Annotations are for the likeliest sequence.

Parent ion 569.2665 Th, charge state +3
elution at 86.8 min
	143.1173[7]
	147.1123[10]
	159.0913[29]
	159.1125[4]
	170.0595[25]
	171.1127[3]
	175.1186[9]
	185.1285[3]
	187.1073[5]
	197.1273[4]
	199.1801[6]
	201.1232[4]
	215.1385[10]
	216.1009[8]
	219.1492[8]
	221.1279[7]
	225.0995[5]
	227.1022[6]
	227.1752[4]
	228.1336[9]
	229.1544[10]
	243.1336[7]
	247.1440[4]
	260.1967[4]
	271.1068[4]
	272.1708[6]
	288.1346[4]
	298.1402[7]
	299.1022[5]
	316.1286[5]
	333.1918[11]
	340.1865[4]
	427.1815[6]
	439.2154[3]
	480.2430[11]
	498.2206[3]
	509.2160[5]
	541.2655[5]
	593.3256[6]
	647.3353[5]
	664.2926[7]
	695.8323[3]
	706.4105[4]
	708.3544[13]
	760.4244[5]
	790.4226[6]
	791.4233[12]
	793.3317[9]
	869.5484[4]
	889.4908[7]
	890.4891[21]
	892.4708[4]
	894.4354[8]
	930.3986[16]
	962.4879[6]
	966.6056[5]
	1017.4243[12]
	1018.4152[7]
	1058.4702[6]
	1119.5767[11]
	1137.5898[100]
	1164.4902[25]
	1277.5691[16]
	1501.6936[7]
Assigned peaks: 147.11 y1 | 159.09 imm W | 288.13 a2 | 316.13 b2 | 333.19 y2 | 509.22 y8²⁺ | 664.29 y5 | 695.83 y11²⁺ | 793.33 y6 | 930.40 y7 | 1017.42 y8 | 1164.49 y9 | 1277.57 y10 | 1501.69 y12-H2O
Assignment: WEILFSHESDEWK
How sure: very high
Modified residues: none
Error: -0.4 ppm
Share of listed intensity explained: 27%
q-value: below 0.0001

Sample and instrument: Recorded for this sample: organism: Cuerna striata; material: spermatostyles (pooled from several males); extract: SDS-PAGE gel slice, in-gel tryptic digest; fraction: gel slice 2. Proteins were proteolysed with trypsin. The mass spectrometer was Orbitrap Fusion Lumos.